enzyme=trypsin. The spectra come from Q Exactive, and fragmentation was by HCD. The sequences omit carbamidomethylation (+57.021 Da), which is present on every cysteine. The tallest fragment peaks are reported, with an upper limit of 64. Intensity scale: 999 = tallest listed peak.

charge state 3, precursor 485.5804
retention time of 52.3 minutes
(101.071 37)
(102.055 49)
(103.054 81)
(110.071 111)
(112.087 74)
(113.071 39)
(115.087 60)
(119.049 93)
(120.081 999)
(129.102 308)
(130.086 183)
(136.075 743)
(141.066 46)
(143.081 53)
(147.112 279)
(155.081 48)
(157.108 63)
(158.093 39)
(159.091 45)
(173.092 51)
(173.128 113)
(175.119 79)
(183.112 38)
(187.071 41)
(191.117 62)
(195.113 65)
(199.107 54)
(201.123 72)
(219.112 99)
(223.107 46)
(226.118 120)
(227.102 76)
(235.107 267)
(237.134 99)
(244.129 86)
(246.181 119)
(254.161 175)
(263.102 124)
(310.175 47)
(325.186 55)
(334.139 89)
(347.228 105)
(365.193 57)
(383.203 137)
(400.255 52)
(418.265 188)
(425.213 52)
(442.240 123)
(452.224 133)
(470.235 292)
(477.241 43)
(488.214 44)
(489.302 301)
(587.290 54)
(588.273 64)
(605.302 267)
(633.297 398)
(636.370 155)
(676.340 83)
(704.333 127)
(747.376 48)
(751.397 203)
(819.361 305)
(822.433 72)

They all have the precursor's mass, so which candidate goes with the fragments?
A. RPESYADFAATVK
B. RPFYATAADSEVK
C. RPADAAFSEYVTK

Option A, RPESYADFAATVK. Counting the matched b and y ions gives 14 for A, 3 for B and 4 for C.

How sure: almost certain
Fragment matches:
147.112 y1
246.181 y2
347.228 y3
418.265 y4
489.302 y5
636.370 y6
751.397 y7
822.433 y8
254.161 b2
383.203 b3
470.235 b4
633.297 b5
704.333 b6
819.361 b7
129.102 y1-H2O
130.086 y1-NH3
400.255 y4-H2O
201.123 y4-NH3++
310.175 y6-NH3++
237.134 b2-NH3
365.193 b3-H2O
452.224 b4-H2O
442.240 a4
605.302 a5
676.340 a6
115.087 AA-CO internal
143.081 AA internal
155.081 AT-H2O internal
173.092 AT internal
187.071 AD internal
191.117 FA-CO internal
199.107 PE-CO internal
219.112 FA internal
226.118 AAT-H2O internal
227.102 PE internal
235.107 YA internal
244.129 AAT internal
263.102 DF internal
334.139 ADF internal
102.055 imm E
112.087 imm R-NH3
120.081 imm F
136.075 imm Y